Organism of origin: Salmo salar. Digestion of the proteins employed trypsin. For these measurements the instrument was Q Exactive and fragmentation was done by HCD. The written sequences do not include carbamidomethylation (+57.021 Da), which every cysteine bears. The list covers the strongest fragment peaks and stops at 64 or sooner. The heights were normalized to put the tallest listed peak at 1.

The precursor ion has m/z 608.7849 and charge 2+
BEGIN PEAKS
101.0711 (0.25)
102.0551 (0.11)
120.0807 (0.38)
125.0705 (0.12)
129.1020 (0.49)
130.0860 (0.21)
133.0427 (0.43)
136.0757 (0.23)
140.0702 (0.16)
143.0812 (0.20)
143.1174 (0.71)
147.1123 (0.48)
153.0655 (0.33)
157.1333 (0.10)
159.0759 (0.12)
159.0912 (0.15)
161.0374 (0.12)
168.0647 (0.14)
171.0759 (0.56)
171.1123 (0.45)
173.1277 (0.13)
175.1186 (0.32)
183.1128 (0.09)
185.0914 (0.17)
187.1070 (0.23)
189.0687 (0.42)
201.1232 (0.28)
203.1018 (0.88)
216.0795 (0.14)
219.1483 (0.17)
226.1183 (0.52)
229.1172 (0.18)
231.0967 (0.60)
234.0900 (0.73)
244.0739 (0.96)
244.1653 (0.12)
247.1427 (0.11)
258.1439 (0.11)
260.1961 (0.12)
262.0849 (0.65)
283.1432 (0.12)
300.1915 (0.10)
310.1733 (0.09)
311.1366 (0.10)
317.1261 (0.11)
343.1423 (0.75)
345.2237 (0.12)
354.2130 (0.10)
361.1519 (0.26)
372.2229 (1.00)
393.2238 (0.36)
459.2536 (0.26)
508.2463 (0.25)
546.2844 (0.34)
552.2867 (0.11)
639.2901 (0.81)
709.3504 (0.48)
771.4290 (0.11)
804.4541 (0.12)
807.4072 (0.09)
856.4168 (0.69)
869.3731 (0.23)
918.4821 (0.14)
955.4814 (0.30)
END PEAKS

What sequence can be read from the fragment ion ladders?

Neutral mass 1215.555 Da (precursor m/z 608.7849, 2+).

y series from the C-terminal end, starting value H2O + H+ (19.018):
y1 147.1123: +128.0945 = K
y3 372.2229: +225.1106 = a gap consistent with P + Q
y4 459.2536: +87.0307 = S
y5 546.2844: +87.0308 = S
y6 709.3504: +163.0660 = Y
y7 856.4168: +147.0664 = F
y8 955.4814: +99.0646 = V
The last y ion falls 261.08 short of MH+, which corresponds to a gap consistent with C(+57.02) + T, or M(+15.99) + N

The b series goes from the N-terminus, and its starting value is a proton (1.007):
b2 262.0849: +261.0776 = a gap consistent with C(+57.02) + T, or M(+15.99) + N
b3 361.1519: +99.0670 = V

What the steps support is <261.0776>VFYSS<225.1106>K; they leave the rest open.

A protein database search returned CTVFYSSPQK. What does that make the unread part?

261.0776 = C[Carbamidomethyl]T (calculated 261.078)
225.1106 = PQ (calculated 225.111)
Peptide mass: 1215.559 Da (calculated).

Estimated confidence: 0.99
Fragment ions: 372.2229 (y3); 244.0739 (b2-H2O); 343.1423 (b3-H2O); 234.0900 (a2); 856.4168 (y7); 262.0849 (b2); 226.1183 (internal PQ); 129.1020 (y1-H2O); 709.3504 (y6); 147.1123 (y1); 133.0427 (a1); 120.0807 (imm F); 546.2844 (y5); 955.4814 (y8); 201.1232 (internal TV); 361.1519 (b3); 459.2536 (y4); 101.0711 (imm Q); 136.0757 (imm Y); 130.0860 (y1-NH3); 219.1483 (internal VF-CO); 185.0914 (internal SP); 173.1277 (internal TV-CO); 283.1432 (internal FY-CO); 258.1439 (y2-NH3); 247.1427 (internal VF); 354.2130 (y3-H2O); 311.1366 (internal FY); 183.1128 (internal TV-H2O)